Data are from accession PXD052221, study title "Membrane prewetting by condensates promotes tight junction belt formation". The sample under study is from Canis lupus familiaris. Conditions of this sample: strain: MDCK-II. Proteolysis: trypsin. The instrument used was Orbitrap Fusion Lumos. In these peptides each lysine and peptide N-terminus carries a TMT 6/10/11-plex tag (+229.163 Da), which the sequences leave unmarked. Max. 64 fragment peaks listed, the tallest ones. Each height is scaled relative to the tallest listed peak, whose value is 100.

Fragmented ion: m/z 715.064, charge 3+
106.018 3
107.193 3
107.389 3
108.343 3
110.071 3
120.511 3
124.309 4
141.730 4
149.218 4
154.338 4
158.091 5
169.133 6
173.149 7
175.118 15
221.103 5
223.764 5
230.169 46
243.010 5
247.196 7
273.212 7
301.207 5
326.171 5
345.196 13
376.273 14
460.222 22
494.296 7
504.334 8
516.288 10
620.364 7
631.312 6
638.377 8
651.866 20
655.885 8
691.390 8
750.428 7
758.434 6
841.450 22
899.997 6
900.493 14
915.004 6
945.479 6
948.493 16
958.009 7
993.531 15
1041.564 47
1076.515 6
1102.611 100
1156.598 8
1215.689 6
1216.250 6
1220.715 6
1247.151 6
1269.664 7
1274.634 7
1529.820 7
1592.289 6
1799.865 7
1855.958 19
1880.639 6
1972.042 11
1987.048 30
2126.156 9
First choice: DDGKLDLSPVENGGLR - 99%
PTMs: only the fixed ones
Chemical formula: C86[13C]8H157N23[15N]2O31
Theoretical neutral mass: 2142.1686 Da
Backbone bonds with an ion: 10 of 15
Taxon: Canis lupus
Measured neutral mass: 2142.170 Da
Stretches of unproven order: G3-K4, P9-E11, N12-G14
What each peak is: 175.118 = y1; 516.288 = y5; 841.450 = y8; 1041.564 = y10; 1156.598 = y11; 1269.664 = y12; 345.196 = b1; 460.222 = b2; 494.296 = b5²⁺; 1102.611 = b6; 1215.689 = b7; 651.866 = b8²⁺; 1855.958 = b14; 158.091 = y1-NH3; 691.390 = b9-H2O²⁺; 326.171 = internal PVE; 230.169 = whole tag